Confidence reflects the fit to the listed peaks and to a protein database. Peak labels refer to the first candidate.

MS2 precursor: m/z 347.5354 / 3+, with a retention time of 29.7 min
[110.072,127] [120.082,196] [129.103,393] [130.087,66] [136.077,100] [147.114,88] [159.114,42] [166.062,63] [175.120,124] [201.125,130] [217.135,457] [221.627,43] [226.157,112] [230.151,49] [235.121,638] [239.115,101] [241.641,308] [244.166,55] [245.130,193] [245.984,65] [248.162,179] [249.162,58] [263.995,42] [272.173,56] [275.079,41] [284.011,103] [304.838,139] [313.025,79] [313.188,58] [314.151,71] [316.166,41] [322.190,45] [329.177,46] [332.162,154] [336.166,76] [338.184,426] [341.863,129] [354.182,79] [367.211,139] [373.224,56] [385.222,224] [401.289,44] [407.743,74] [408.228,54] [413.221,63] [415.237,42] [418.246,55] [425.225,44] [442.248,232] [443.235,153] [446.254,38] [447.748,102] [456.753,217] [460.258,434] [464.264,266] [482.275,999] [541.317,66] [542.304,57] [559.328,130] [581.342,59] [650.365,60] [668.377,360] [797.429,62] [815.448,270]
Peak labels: 147.114 = y1 +K; 248.162 = y2 +T; 385.222 = y3 +H; 482.275 = y4 +P; 241.641 = y4^2; 581.342 = y5 +V; 668.377 = y6 +S; 815.448 = y7 +F; 408.228 = y7^2; 456.753 = y8^2 +P; 304.838 = y8^3; 226.157 = b2 +KP; 373.224 = b3 +F; 460.258 = b4 +S; 559.328 = b5 +V; 447.748 = b8^2 +PHT; 129.103 = y1-18; 130.087 = y1-17; 230.151 = y2-18; 367.211 = y3-18; 464.264 = y4-18; 650.365 = y6-18; 797.429 = y7-18; 442.248 = b4-18; 443.235 = b4-17; 221.627 = b4-18^2; 541.317 = b5-18; 542.304 = b5-17; 341.863 = prec-17^3; 217.135 = int. PF-28; 235.121 = int. PH; 239.115 = int. HT; 245.130 = int. PF; 314.151 = int. PFS-18; 332.162 = int. PFS; 336.166 = int. PHT; 110.072 = immonium H; 120.082 = immonium F
Best match: KPFSVPHTK
Match confidence: 99%
Also possible: none in contention
Mods: none
Precursor mass error: +2.8 ppm
Cleavages seen: 8 of 8
Protein: Transcriptional adapter 3 (TADA3, O75528)
Protein positions: 304-312
Taxon: Homo sapiens

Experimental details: Sample species: Homo sapiens. The fragments were produced by HCD.